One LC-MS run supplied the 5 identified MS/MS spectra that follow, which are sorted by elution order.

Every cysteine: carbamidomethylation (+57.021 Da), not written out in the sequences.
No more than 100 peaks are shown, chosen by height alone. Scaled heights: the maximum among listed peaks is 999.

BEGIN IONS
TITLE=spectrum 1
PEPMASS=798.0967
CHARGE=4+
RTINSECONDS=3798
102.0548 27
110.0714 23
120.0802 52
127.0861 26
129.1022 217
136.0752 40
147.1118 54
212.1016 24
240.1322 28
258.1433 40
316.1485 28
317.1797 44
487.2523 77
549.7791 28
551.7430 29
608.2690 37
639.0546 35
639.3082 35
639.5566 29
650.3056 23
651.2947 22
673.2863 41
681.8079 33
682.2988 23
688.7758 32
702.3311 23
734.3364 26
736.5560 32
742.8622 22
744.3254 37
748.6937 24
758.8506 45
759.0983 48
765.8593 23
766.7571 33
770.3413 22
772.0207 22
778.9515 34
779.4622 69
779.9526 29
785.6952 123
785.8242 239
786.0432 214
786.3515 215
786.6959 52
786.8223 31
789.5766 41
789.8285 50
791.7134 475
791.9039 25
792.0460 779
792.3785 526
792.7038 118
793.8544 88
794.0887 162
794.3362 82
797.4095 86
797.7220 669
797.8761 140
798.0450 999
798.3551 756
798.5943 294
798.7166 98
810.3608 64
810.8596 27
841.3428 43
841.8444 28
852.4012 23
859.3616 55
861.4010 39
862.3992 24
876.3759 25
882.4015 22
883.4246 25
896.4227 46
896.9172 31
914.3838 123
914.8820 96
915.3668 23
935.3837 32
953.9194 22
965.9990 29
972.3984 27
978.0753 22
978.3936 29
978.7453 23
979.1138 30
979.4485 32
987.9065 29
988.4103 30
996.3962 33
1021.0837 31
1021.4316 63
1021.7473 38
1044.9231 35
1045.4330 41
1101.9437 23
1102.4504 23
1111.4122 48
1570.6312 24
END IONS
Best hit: KEEDLEDKNNFGAEPPHQN[+0.9840]GECYPNEK
Probability correct: 99%
Close rivals: none
Mods: deamidation on N19
Bond coverage: 15 of 26
Peak annotations:
imm E 102.0548
imm H 110.0714
imm F 120.0802
y(1)-H2O 129.1022
imm Y 136.0752
y(1) 147.1118
b(2)-H2O 240.1322
b(2) 258.1433
y(4) 487.2523
b(10) 2+ 608.2690
y(5) 650.3056
b(11)-NH3 2+ 673.2863
b(11) 2+ 681.8079
y(11) 2+ 688.7758
b(6) 744.3254
y(13) 2+ 785.8242
b(14) 2+ 810.3608
b(14) 2+ M+1 810.8596
b(7)-H2O 841.3428
b(7) 859.3616
y(16) 2+ 914.3838
y(16) 2+ M+1 914.8820
y(25) 3+ 978.0753
y(8)-H2O 978.3936
y(17) 2+ 987.9065
y(17) 2+ M+1 988.4103
y(8) 996.3962
y(26) 3+ 1021.0837
y(18) 2+ 1044.9231
y(18) 2+ M+1 1045.4330
y(19) 2+ 1101.9437
y(19) 2+ M+1 1102.4504
y(9) 1111.4122
y(13) 1570.6312

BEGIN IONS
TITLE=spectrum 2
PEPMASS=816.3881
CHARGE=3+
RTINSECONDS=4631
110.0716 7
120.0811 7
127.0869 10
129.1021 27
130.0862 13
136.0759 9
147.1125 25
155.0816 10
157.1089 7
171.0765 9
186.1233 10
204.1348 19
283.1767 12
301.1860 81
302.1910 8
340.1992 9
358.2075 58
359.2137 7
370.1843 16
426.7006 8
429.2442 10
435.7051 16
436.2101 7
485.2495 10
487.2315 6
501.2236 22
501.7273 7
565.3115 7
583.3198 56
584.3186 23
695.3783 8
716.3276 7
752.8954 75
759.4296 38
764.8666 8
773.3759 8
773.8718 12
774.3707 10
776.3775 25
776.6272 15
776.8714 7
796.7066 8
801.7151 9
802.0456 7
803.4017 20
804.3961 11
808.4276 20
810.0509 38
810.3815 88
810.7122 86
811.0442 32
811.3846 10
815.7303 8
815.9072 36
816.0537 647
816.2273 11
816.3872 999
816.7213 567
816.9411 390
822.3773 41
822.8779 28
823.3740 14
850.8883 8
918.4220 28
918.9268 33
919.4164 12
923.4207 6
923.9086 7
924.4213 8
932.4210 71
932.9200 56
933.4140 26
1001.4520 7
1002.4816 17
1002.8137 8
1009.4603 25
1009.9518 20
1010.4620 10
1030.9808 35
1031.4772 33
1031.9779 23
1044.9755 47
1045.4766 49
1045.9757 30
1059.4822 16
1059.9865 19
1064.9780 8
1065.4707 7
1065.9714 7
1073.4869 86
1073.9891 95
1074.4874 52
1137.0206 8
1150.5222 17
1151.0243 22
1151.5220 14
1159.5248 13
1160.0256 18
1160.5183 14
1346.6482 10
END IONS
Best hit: RSAWHTMMVSQGRDGYPGAGPGK selected as M+1
Probability correct: 99%
Close rivals: none
Mods: none
Bond coverage: 13 of 22
Peak annotations:
imm H 110.0716
PG-CO internal 127.0869
y(1)-H2O 129.1021
y(1)-NH3 130.0862
imm Y 136.0759
y(1) 147.1125
PG internal 155.0816
y(2)-H2O 186.1233
y(2) 204.1348
y(3)-H2O 283.1767
y(3) 301.1860
y(3) M+1 302.1910
y(4)-H2O 340.1992
y(4) 358.2075
y(4) M+1 359.2137
b(6) 2+ 370.1843
b(7)-H2O 2+ 426.7006
y(5) 429.2442
b(7) 2+ 435.7051
b(7) 2+ M+1 436.2101
b(8) 2+ 501.2236
b(8) 2+ M+1 501.7273
y(7) 583.3198
y(7) M+1 584.3186
b(13) 2+ 764.8666
y(9) 803.4017
precursor-H2O 3+ 810.0509
precursor-NH3 3+ 810.3815
precursor-NH3 3+ M+1 810.7122
precursor-NH3 3+ M+2 811.0442
precursor-NH3 3+ M+3 811.3846
precursor 3+ 816.0537
precursor 3+ M+1 816.3872
precursor 3+ M+2 816.7213
b(14) 2+ 822.3773
b(14) 2+ M+1 822.8779
b(14) 2+ M+2 823.3740
b(15) 2+ 850.8883
y(10) 918.4220
b(16)-H2O 2+ 923.4207
b(16)-NH3 2+ 923.9086
b(16) 2+ 932.4210
b(16) 2+ M+1 932.9200
b(16) 2+ M+2 933.4140
b(8) 1001.4520
b(18) 2+ 1009.4603
b(19) 2+ 1044.9755
b(19) 2+ M+1 1045.4766
b(19) 2+ M+2 1045.9757
b(20)-NH3 2+ 1064.9780
b(20)-NH3 2+ M+1 1065.4707
b(20)-NH3 2+ M+2 1065.9714
b(20) 2+ 1073.4869
b(20) 2+ M+1 1073.9891
b(20) 2+ M+2 1074.4874
y(22)-NH3 2+ 1137.0206
b(22) 2+ 1150.5222
b(22) 2+ M+1 1151.0243
b(22) 2+ M+2 1151.5220
y(14) 1346.6482

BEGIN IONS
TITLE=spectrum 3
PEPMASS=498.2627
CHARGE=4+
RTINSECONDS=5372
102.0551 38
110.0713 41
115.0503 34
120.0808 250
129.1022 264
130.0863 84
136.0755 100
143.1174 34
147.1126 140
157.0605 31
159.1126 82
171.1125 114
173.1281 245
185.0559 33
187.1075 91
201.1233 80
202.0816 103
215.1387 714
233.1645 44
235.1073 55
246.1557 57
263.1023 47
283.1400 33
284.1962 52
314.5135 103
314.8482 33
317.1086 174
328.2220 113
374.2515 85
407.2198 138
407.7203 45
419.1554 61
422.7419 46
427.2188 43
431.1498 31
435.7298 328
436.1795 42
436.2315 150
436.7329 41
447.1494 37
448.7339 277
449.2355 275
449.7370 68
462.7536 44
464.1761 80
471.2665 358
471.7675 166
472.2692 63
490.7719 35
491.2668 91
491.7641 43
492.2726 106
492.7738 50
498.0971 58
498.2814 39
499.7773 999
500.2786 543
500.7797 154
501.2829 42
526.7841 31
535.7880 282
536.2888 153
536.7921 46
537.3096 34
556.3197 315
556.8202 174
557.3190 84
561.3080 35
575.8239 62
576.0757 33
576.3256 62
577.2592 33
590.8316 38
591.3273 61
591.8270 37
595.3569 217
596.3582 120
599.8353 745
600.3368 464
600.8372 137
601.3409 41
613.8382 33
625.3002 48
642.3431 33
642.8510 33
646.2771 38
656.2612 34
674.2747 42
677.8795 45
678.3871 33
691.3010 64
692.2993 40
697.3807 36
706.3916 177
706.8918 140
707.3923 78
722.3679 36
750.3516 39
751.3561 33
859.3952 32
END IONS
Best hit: SNDFIGGVSLGPGARGEARK selected as M+2
Probability correct: 99%
Close rivals: none
Mods: none
Bond coverage: 12 of 19
Peak annotations:
imm E 102.0551
imm F 120.0808
y(1)-H2O 129.1022
y(1)-NH3 130.0863
y(1) 147.1126
b(2)-NH3 185.0559
b(2) 202.0816
GPGA internal 283.1400
y(9) 3+ 314.5135
y(9) 3+ M+1 314.8482
b(3) 317.1086
y(3) 374.2515
y(8) 2+ 422.7419
a(4) 436.1795
b(4)-NH3 447.1494
y(9)-NH3 2+ 462.7536
b(4) 464.1761
y(9) 2+ 471.2665
y(9) 2+ M+1 471.7675
y(9) 2+ M+2 472.2692
y(10)-H2O 2+ 490.7719
y(10)-NH3 2+ 491.2668
y(10)-NH3 2+ M+1 491.7641
y(11) 2+ 556.3197
y(11) 2+ M+1 556.8202
y(11) 2+ M+2 557.3190
b(5) 577.2592
y(12)-H2O 2+ 590.8316
y(12)-NH3 2+ 591.3273
y(12)-NH3 2+ M+1 591.8270
y(12) 2+ 599.8353
y(12) 2+ M+1 600.3368
y(12) 2+ M+2 600.8372
y(12) 2+ M+3 601.3409
b(7)-NH3 674.2747
y(14) 2+ 677.8795
y(14) 2+ M+1 678.3871
b(7) 691.3010
b(7) M+1 692.2993
y(15)-H2O 2+ 697.3807
y(15) 2+ 706.3916
y(15) 2+ M+1 706.8918
y(15) 2+ M+2 707.3923
b(9)-H2O 859.3952

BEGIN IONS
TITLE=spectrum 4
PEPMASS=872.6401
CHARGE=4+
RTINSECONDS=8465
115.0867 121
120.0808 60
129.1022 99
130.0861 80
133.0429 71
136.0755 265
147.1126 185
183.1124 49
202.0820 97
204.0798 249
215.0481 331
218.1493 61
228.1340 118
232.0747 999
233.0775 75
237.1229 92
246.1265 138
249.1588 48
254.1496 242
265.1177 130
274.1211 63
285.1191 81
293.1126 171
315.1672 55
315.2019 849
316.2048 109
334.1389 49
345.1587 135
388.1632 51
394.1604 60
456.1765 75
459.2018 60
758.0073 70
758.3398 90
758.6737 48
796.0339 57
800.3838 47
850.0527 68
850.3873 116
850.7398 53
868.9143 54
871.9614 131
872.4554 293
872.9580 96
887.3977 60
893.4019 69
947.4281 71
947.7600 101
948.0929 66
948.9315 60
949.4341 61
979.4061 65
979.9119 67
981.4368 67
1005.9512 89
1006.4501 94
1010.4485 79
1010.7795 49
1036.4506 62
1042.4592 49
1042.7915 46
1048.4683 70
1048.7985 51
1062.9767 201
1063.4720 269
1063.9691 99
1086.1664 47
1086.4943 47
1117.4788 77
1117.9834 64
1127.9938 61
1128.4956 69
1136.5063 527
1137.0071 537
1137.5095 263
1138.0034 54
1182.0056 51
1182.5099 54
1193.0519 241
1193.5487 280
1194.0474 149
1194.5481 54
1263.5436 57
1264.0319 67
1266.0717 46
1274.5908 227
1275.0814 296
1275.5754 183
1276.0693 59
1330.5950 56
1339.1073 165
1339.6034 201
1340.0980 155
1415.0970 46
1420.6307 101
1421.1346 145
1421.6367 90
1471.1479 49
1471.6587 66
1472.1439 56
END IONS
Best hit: ACLNSTYEYIFNNCHELYSREYQTDPAK selected as M+1
Probability correct: 99%
Close rivals: none
Mods: only the fixed ones
Bond coverage: 17 of 27
Peak annotations:
imm F 120.0808
y(1)-H2O 129.1022
y(1)-NH3 130.0861
imm C(cam) 133.0429
imm Y 136.0755
y(1) 147.1126
NS internal 202.0820
a(2) 204.0798
y(2) 218.1493
LN internal 228.1340
b(2) 232.0747
b(2) M+1 233.0775
TY-CO internal 237.1229
CL-CO internal 246.1265
TY internal 265.1177
CL internal 274.1211
YE internal 293.1126
LNS internal 315.1672
y(3) 315.2019
y(3) M+1 316.2048
b(3) 345.1587
CLN internal 388.1632
TYE internal 394.1604
YEY internal 456.1765
b(4) 459.2018
y(18) 3+ 758.0073
y(18) 3+ M+1 758.3398
y(18) 3+ M+2 758.6737
y(13) 2+ 800.3838
y(20) 3+ 850.0527
y(20) 3+ M+1 850.3873
y(14) 2+ 868.9143
y(22) 3+ 947.4281
y(22) 3+ M+1 947.7600
y(22) 3+ M+2 948.0929
y(15) 2+ 948.9315
y(15) 2+ M+1 949.4341
y(16) 2+ 1005.9512
y(16) 2+ M+1 1006.4501
y(17) 2+ 1062.9767
y(17) 2+ M+1 1063.4720
y(17) 2+ M+2 1063.9691
y(18)-NH3 2+ 1127.9938
y(18)-NH3 2+ M+1 1128.4956
y(18) 2+ 1136.5063
y(18) 2+ M+1 1137.0071
y(18) 2+ M+2 1137.5095
y(18) 2+ M+3 1138.0034
y(19) 2+ 1193.0519
y(19) 2+ M+1 1193.5487
y(19) 2+ M+2 1194.0474
y(19) 2+ M+3 1194.5481
y(20)-NH3 2+ 1266.0717
y(20) 2+ 1274.5908
y(20) 2+ M+1 1275.0814
y(20) 2+ M+2 1275.5754
y(20) 2+ M+3 1276.0693
y(21)-NH3 2+ 1330.5950
y(21) 2+ 1339.1073
y(21) 2+ M+1 1339.6034
y(21) 2+ M+2 1340.0980
y(22) 2+ 1420.6307
y(22) 2+ M+1 1421.1346
y(22) 2+ M+2 1421.6367
y(23) 2+ 1471.1479
y(23) 2+ M+1 1471.6587

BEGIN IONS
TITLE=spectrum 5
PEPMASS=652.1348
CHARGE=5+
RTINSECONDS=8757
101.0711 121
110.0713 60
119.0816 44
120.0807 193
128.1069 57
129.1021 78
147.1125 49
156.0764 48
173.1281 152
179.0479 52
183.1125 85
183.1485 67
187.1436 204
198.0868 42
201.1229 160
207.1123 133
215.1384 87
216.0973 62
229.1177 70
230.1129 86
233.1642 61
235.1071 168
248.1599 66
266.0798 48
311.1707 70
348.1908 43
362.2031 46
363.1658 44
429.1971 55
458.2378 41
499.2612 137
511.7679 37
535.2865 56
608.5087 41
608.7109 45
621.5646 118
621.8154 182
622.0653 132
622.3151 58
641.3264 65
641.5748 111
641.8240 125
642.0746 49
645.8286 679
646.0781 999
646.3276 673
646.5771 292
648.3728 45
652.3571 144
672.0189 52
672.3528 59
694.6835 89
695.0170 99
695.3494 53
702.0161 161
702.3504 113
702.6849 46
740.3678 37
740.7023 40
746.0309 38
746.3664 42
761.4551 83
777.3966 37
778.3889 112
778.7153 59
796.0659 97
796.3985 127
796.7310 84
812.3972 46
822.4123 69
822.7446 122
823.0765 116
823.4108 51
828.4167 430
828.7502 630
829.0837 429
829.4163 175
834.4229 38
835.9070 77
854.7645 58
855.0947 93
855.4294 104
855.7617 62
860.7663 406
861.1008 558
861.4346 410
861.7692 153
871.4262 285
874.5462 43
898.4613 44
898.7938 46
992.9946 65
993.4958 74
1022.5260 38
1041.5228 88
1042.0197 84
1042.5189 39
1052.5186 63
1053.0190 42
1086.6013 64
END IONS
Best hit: VTQSFLPPGWEMRIAPNGRPFFIDHNTK selected as M+1
Probability correct: 98%
Close rivals: none
Mods: none
Bond coverage: 10 of 27
Peak annotations:
imm Q 101.0711
imm H 110.0713
imm F 120.0807
y(1)-H2O 129.1021
y(1) 147.1125
a(2) 173.1281
b(2)-H2O 183.1125
b(2) 201.1229
y(2) 248.1599
b(3)-H2O 311.1707
SFL internal 348.1908
y(3) 362.2031
QSF internal 363.1658
y(4) 499.2612
y(17) 3+ 672.0189
y(17) 3+ M+1 672.3528
y(20) 3+ 796.0659
y(20) 3+ M+1 796.3985
y(20) 3+ M+2 796.7310
y(21) 3+ 828.4167
y(21) 3+ M+1 828.7502
y(21) 3+ M+2 829.0837
y(21) 3+ M+3 829.4163
y(22) 3+ 860.7663
y(22) 3+ M+1 861.1008
y(22) 3+ M+2 861.4346
y(22) 3+ M+3 861.7692
y(23) 3+ 898.4613
y(23) 3+ M+1 898.7938

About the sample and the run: The sample was obtained from Homo sapiens. Experimental condition: material: brain; extract: sarkosyl-insoluble fraction; method: label-free LC-MS/MS, Q Exactive Plus. The peptides result from digestion with trypsin. Fragmented by HCD.